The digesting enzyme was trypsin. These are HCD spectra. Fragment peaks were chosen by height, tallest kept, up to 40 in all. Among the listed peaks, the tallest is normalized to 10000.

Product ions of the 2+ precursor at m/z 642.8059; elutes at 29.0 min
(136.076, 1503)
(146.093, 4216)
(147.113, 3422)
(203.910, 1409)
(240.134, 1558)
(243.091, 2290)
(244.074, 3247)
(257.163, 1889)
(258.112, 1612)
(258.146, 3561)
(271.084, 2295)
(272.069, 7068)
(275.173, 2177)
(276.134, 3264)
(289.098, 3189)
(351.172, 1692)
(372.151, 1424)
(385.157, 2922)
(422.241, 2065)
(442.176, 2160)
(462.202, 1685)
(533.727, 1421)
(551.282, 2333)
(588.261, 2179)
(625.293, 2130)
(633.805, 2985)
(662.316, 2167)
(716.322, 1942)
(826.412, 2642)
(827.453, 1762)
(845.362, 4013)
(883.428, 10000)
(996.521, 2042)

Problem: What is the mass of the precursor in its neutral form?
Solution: 1283.597 Da, where the mass equals 2 times (m/z − 1.00728).

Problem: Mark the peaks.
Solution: 147.113 is y1; 257.163 is y2-H2O; 258.146 is y2-NH3; 271.084 is b2-H2O; 272.069 is b2-NH3; 275.173 is y2; 276.134 is FQ internal; 289.098 is b2; 385.157 is b3-NH3; 422.241 is y3; 442.176 is b4-NH3; 462.202 is GFQE internal; 551.282 is y4; 588.261 is b5-H2O; 633.805 is precursor-H2O++; 662.316 is y5-NH3; 716.322 is b6-H2O; 826.412 is y6; 845.362 is b7-H2O; 883.428 is y7; 996.521 is y8

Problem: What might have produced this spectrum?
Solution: QC(+57.02)LGFQEFQK
Confidence in the match: confident, 99%
Other possibilities: none found

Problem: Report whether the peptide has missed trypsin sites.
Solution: Missed cleavages: none.

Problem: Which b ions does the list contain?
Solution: b2.

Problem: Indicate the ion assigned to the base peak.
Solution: For m/z 883.428, the assignment is y7: the last 7 residues (GFQEFQK), charge 1+.